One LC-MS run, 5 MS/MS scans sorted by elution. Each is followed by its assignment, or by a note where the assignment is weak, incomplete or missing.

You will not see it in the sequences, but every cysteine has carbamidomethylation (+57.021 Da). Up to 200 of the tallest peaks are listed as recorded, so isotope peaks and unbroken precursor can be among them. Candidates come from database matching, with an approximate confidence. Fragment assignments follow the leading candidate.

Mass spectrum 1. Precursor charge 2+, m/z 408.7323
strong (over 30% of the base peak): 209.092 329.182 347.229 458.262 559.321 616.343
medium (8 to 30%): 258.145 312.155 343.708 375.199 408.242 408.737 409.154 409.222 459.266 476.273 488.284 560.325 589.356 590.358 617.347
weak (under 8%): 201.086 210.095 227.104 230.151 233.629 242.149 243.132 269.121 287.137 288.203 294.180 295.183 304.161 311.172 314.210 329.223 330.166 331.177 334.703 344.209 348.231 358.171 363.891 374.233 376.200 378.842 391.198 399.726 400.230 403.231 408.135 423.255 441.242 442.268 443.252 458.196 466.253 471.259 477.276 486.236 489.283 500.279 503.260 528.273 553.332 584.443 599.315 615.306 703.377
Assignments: int. AE = 201.09, a2 = 230.15, int. GAL = 242.15, b2 = 258.15, y2-NH3 = 287.14, y2 = 304.16, b3-H2O = 311.17, b3-NH3 = 312.16, b3 = 329.18, y3-NH3 = 358.17, y3 = 375.20, y3 M+1 = 376.20, parent-H2O++ = 399.73, parent-H2O++ M+1 = 400.23, b4 = 442.27, y4-NH3 = 471.26, y4 = 488.28, y4 M+1 = 489.28, y5 = 559.32, y5 M+1 = 560.33, y6-NH3 = 599.32, y6 = 616.34, y6 M+1 = 617.35
Candidate peptides: {"K(lac)GALAER": 0.90}
Precursor error: -0.1 ppm
Share of listed intensity explained: 47%

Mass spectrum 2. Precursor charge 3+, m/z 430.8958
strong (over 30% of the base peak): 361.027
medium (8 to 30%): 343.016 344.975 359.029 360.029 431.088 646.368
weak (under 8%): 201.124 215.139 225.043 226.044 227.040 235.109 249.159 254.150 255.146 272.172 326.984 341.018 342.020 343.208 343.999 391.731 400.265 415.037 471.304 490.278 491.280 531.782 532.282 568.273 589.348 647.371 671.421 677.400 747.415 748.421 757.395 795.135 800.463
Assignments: a2 = 201.12, y2-NH3 = 255.15, y2 = 272.17, y6-H2O++ = 391.73, y3 = 400.27, y4 = 471.30, y8++ = 531.78, y8++ M+1 = 532.28, y5 = 671.42, y6 = 800.46
Candidate peptides: {"DLDFEK(lac)AKPR": 0.35}

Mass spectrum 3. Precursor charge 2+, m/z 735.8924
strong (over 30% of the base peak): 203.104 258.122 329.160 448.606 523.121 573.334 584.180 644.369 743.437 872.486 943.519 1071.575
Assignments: b2 = 258.12, b3 = 329.16, y4 = 573.33, y5 = 644.37, y6 = 743.44, y7 = 872.49, y8 = 943.52, y9 = 1071.58
Candidate peptides: {"WAAAQAEVAPK(lac)TR": 0.85}
Precursor error: +5.1 ppm
Share of listed intensity explained: 78%

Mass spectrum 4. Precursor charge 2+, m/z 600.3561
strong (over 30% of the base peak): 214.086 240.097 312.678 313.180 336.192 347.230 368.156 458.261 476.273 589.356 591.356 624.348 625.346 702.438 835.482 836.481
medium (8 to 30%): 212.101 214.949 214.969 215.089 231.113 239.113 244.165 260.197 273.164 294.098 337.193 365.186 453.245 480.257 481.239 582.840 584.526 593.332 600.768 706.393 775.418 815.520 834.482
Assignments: b2-H2O = 239.11, b2-NH3 = 240.10, y2 = 347.23, b3-NH3 = 368.16, y3-H2O = 458.26, y3 = 476.27, b4-H2O = 480.26, b4-NH3 = 481.24, y4 = 589.36, y5 = 702.44, y6 = 815.52
Candidate peptides: {"QQQILLEK(lac)K": 0.65, "QQQILLEKK(lac)": 0.10}
The peaks do not settle the modification site.

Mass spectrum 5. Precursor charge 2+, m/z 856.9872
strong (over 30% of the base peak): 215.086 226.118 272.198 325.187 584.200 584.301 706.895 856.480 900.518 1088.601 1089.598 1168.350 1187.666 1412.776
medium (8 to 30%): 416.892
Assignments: int. PQ = 226.12, a2 = 272.20, int. VPQ = 325.19, y13++ = 706.90, y8 = 900.52, y10 = 1088.60, y10 M+1 = 1089.60, y11 = 1187.67, y13 = 1412.78
Candidate peptides: {"K(lac)VPQVSTPTLVEVSR at M+1": 0.40}

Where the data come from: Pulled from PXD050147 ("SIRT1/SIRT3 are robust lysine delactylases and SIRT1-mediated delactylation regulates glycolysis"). Species of origin: Homo sapiens. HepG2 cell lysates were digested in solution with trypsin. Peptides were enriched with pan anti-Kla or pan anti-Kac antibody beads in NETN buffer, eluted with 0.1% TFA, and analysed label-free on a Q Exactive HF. Sample details: strain: HepG2; material: cells; health: hepatoblastoma; genotype: SIRT1 knockout; extract: lysine lactylation peptide enrichment (pan anti-Kla). Enzymatic digestion was performed using trypsin. The instrument in this experiment was Q Exactive HF; ions were fragmented by HCD.